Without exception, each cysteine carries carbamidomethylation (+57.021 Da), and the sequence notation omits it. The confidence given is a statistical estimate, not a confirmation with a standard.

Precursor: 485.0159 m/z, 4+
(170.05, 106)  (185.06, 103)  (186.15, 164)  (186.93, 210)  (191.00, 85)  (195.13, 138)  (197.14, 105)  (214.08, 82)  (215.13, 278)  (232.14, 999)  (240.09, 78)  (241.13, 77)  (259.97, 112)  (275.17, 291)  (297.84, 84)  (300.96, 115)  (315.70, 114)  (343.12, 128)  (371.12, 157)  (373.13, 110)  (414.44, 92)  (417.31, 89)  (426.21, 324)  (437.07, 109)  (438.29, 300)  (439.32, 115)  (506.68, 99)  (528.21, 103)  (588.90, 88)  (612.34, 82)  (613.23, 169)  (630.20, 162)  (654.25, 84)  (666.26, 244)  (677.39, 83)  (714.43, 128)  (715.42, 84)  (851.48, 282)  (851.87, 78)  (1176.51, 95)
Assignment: CVLKELETLGKDLYGAK (confidence 99%)
PTMs: only the fixed ones | Monoisotopic mass: 1936.0339 Da | Precursor error: +0.3 ppm | Backbone bonds with an ion: 7 of 16 | Source protein: rRNA-processing protein UTP23 homolog (UTP23, Q9BRU9)
Peaks accounted for:
a2	232.14
b2	259.97
y3	275.17
b5^2	315.70
b3	373.13
y8-H2O^2	417.31
y8^2	426.21
b7^2 or y12^3	437.07
y4	438.29
y4 isotope	439.32
y11-H2O^2	588.90
b5-H2O	612.34
b5-NH3	613.23
b5	630.20
y12^2	654.25
y6	666.26
y8	851.48

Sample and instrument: The sample analysed here came from Homo sapiens. Recorded for this sample: strain: U2OS; material: cell lysate immunoprecipitate; treatment: untreated control; antibody: control IgG; extract: immunoprecipitation, on-bead digestion. The digest was prepared with trypsin. The peptide ions were fragmented by HCD; the mass spectrometer was Orbitrap Fusion Lumos. Expect fragment mass errors of up to 0.5 m/z.